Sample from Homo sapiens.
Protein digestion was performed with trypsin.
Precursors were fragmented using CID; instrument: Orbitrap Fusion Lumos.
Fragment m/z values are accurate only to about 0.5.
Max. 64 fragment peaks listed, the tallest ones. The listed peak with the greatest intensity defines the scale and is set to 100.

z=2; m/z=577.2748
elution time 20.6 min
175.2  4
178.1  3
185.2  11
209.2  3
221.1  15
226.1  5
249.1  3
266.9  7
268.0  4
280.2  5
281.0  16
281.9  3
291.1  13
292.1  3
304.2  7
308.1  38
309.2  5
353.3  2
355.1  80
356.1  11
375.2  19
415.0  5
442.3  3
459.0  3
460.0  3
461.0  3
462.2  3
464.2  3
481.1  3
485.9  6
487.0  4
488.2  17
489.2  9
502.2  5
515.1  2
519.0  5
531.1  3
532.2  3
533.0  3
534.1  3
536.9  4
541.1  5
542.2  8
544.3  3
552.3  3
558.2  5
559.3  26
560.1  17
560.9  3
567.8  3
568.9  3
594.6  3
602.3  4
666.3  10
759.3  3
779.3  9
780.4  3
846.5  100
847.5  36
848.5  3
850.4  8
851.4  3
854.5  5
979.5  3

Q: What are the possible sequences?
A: C[Trioxidation]RPFNLAER - 90%

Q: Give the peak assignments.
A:
y1: 175.2
y2: 304.2
y3: 375.2
y4: 488.2
y5: 602.3
y7: 846.5
b2: 308.1
b4: 552.3
b5: 666.3
b6: 779.3
b7: 850.4
b8: 979.5
b2-NH3: 291.1
a2: 280.2
b6 isotope: 780.4
y7 isotope: 847.5
b7 isotope: 851.4